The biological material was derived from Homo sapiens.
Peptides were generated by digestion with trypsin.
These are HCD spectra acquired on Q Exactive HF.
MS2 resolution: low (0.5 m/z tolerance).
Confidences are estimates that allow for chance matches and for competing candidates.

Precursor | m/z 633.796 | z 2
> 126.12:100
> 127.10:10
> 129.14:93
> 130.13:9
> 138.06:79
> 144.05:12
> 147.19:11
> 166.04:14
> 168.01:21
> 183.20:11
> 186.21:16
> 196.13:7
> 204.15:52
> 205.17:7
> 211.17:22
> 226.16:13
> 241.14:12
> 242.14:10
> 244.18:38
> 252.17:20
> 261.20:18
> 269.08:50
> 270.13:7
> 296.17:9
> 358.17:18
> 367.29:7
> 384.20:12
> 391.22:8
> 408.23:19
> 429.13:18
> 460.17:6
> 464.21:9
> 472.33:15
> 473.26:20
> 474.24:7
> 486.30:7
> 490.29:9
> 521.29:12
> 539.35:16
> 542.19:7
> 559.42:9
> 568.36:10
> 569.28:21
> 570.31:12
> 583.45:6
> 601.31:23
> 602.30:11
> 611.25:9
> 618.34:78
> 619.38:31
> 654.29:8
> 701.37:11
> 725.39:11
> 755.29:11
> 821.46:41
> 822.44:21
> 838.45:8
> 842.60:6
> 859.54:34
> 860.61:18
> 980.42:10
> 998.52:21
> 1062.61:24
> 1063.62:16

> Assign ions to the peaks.
| m/z | ion |
|---|---|
| 147.19 | y1 |
| 244.18 | y2 |
| 539.35 | y5 |
| 725.39 | y6 |
| 838.45 | y7 |
| 998.52 | y8 |
| 568.36 | y9++ |
| 269.08 | b2 |
| 429.13 | b3 |
| 542.19 | b4 |
| 129.14 | y1-H2O |
| 226.16 | y2-H2O |
| 384.20 | y4-H2O |
| 521.29 | y5-H2O |
| 821.46 | y7-NH3 |
| 241.14 | a2 |
| 822.44 | y7-NH3 isotope |

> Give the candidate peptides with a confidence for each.
- MHC(+57.02)LWHGTPK 99%

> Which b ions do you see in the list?
b2, b3 and b4.

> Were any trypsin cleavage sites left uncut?
The peptide contains none.

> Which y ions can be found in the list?
y1, y2, y5, y6, y7, y8 and y9.